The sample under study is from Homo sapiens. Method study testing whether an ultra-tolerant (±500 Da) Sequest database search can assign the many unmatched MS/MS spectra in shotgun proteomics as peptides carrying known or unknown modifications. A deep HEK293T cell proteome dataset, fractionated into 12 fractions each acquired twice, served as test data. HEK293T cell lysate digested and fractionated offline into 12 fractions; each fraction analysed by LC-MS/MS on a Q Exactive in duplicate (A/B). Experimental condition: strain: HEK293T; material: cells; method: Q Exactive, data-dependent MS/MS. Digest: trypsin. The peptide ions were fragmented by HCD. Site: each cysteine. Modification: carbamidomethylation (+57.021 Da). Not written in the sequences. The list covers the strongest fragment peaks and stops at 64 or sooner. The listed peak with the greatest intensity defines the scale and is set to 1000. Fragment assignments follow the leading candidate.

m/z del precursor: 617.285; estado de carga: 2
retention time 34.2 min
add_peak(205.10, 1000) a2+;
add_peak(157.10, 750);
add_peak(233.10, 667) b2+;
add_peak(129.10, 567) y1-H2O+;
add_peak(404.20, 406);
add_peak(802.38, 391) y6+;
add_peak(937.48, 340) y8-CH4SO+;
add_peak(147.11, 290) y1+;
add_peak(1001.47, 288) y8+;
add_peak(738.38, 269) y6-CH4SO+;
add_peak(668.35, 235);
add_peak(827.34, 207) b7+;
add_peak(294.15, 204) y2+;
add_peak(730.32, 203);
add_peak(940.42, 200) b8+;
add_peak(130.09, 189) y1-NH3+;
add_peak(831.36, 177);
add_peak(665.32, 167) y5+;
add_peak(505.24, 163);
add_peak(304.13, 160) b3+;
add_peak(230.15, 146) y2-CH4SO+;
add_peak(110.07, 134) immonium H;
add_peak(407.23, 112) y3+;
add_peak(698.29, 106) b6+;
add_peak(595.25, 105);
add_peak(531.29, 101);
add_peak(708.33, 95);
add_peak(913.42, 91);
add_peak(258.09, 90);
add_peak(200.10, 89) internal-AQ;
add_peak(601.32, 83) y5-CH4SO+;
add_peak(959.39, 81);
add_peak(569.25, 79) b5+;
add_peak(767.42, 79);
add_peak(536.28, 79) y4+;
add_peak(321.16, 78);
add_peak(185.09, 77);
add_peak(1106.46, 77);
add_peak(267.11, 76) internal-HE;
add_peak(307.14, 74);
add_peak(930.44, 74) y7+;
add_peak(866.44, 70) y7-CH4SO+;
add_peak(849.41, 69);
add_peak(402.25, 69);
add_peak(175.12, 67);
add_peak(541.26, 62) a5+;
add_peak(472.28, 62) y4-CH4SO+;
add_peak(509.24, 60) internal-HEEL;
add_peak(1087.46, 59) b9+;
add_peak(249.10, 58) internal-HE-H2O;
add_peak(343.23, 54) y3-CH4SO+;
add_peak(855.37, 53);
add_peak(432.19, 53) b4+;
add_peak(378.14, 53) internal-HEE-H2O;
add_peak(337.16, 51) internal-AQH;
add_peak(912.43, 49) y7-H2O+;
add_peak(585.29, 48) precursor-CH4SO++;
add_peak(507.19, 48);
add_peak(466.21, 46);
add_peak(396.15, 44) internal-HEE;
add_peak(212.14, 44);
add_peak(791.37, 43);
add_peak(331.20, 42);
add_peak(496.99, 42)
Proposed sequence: TMAQHEELM(+15.99)K
Match confidence: 99%
Close rivals: none close
Calculated mass: 1232.5529 Da | Source protein: Nucleoprotein TPR (TPR, P12270) | Residues: 1255-1264 | Protein's organism: Homo sapiens
Probably mixed in: KFNDPNDPCK, 2+, precursor 617.78. Ions: 307.14 y2+ | 404.20 y3+ | 505.24 b4+ | 730.32 y6+ | 831.36 b7+ | 959.39 y8+ | 1106.46 y9+